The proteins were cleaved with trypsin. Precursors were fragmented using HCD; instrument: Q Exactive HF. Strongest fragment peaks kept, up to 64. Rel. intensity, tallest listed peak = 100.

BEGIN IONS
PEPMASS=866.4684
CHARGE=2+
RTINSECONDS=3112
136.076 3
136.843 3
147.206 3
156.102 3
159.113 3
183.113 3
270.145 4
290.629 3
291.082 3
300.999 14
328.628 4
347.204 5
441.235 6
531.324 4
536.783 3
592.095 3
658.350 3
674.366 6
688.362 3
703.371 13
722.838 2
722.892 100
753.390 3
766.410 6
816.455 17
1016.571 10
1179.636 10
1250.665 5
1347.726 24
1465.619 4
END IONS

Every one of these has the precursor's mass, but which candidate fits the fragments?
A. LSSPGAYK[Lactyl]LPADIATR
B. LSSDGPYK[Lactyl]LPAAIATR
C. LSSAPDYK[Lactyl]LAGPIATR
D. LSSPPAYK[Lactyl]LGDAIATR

LSSPPAYK[Lactyl]LGDAIATR, candidate D.

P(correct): 0.90
What each peak is: 136.08 -> immonium Y, 183.11 -> b2-H2O, 270.15 -> b3-H2O, 347.20 -> y3, 531.32 -> y5, 674.37 -> y12²⁺, 703.37 -> y7, 722.89 -> y13²⁺, 766.41 -> y14²⁺, 816.46 -> y8, 1016.57 -> y9, 1179.64 -> y10, 1250.67 -> y11, 1347.73 -> y12